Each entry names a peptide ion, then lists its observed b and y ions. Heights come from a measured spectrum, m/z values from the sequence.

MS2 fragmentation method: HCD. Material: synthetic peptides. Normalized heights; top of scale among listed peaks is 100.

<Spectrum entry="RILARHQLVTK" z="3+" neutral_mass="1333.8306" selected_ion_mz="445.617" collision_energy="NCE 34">
<Mz>147.113 248.160 374.240 438.270 494.812 544.346 594.870</Mz>
<y>79 36 14 83 100 88 30</y>
<assignment>"y1" "y2" "b6++" "b7++" "b8++" "b9++" "b10++"</assignment>
</Spectrum>

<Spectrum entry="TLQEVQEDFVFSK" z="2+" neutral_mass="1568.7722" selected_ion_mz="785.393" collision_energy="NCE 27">
<Mz>147.113 215.139 234.145 343.198 381.213 436.213 472.240 480.282 500.243 549.777 571.309 627.350 678.328 699.367 734.870 742.377 828.410 871.420 943.437 999.478 1090.505 1098.547 1189.573 1227.589 1336.642 1355.648</Mz>
<y>10 46 36 34 60 1 48 21 6 5 19 21 41 5 4 27 3 52 3 100 5 73 3 72 1 34</y>
<assignment>"y1" "b2" "y2" "b3" "y3" "y7++" "b4" "y4" "y8++" "y9++" "b5" "y5" "y11++" "b6" "y12++" "y6" "b7" "y7" "b8" "y8" "b9" "y9" "b10" "y10" "b11" "y11"</assignment>
</Spectrum>

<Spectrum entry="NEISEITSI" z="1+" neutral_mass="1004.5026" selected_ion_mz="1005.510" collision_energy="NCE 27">
<Mz>219.134 244.093 320.182 357.177 444.209 573.251 649.340 686.336 787.383 874.415</Mz>
<y>5 70 13 100 23 72 4 41 23 5</y>
<assignment>"y2" "b2" "y3" "b3" "b4" "b5" "y6" "b6" "b7" "b8"</assignment>
</Spectrum>

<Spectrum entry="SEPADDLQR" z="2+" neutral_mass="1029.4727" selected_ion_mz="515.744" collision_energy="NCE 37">
<Mz>175.119 217.082 303.178 314.135 407.706 416.262 531.289 646.315 717.353 814.405</Mz>
<y>20 21 7 1 53 42 38 66 100 81</y>
<assignment>"y1" "b2" "y2" "b3" "y7++" "y3" "y4" "y5" "y6" "y7"</assignment>
</Spectrum>